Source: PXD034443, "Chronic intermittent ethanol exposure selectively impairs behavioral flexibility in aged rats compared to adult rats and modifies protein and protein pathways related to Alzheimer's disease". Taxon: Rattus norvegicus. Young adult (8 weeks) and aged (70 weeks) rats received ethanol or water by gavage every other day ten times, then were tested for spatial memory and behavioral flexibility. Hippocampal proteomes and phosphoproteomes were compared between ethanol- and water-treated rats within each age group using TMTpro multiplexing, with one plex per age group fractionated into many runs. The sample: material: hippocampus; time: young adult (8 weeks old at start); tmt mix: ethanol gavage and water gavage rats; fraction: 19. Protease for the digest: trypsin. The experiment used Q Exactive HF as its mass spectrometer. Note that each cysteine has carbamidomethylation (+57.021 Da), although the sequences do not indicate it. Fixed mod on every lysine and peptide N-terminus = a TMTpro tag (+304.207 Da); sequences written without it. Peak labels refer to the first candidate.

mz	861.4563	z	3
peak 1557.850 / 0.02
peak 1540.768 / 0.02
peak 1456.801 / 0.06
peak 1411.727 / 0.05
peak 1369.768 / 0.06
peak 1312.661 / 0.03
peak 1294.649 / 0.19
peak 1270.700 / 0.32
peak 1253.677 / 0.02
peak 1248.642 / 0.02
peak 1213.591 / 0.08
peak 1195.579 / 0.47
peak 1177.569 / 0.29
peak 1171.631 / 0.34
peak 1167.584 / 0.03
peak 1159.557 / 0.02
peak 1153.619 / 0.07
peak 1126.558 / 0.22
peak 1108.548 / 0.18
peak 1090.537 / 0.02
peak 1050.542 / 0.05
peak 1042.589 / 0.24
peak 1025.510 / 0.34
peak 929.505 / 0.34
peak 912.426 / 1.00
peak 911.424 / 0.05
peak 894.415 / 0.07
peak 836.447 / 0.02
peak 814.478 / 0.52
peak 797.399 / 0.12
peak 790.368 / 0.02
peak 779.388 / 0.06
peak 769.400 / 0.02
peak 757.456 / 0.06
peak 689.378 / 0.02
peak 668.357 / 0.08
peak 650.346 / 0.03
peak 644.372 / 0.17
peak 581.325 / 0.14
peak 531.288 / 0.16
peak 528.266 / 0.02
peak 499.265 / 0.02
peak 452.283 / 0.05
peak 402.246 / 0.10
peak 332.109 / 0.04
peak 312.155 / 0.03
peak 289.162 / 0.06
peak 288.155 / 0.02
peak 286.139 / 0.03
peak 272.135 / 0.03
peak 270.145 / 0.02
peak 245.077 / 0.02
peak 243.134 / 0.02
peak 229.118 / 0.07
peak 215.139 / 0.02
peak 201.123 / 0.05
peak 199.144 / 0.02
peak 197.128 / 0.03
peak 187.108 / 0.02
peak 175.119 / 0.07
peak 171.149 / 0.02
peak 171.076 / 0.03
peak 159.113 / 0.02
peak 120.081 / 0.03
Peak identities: y1+ +R at 175.119, y2+ +N at 289.162, y3+ +I at 402.246, y4+ +E at 531.288, y5+ +L at 644.372, y6+ +L at 757.456, y7+ +G at 814.478, y8+ +D at 929.505, y9+ +L at 1042.589, y10+ +E at 1171.631, y11+ +V at 1270.700, y12+ +V at 1369.768, y13+ +S at 1456.801, y14+ +T at 1557.850, b1+ +F at 452.283, b2+ +E at 581.325, b3+ +S at 668.357, b4+ +E at 797.399, b5+ +D at 912.426, b6+ +L at 1025.510, b7+ +T at 1126.558, b8+ +S at 1213.591, b9+ +V at 1312.661, b10+ +V at 1411.727, b11+ +E at 1540.768, y2-NH3+ at 272.135, y10-H2O+ at 1153.619, y11-NH3+ at 1253.677, b3-H2O+ at 650.346, b4-H2O+ at 779.388, b5-H2O+ at 894.415, b7-H2O+ at 1108.548, b8-H2O+ at 1195.579, b9-H2O+ at 1294.649, a4+ at 769.400, internal SV-CO at 159.113, internal VV-CO at 171.149, internal SV at 187.108, internal LT-H2O at 197.128, internal VV at 199.144, internal DL-CO at 201.123, internal LT at 215.139, internal DL at 229.118, internal EL at 243.134, internal ED at 245.077, internal TSV-H2O at 270.145, internal LDG at 286.139, internal TSV at 288.155, internal SED at 332.109, imm. F at 120.081
Sequence: FESEDLTSVVELDGLLEINR
ID confidence: 99%
Alternative assignments: nothing close
Elemental formula: C107[13C]7H185N25[15N]2O40
Precursor mass error: +0.9 ppm
Bonds covered: 19 of 19
Measured neutral mass: 2581.347 Da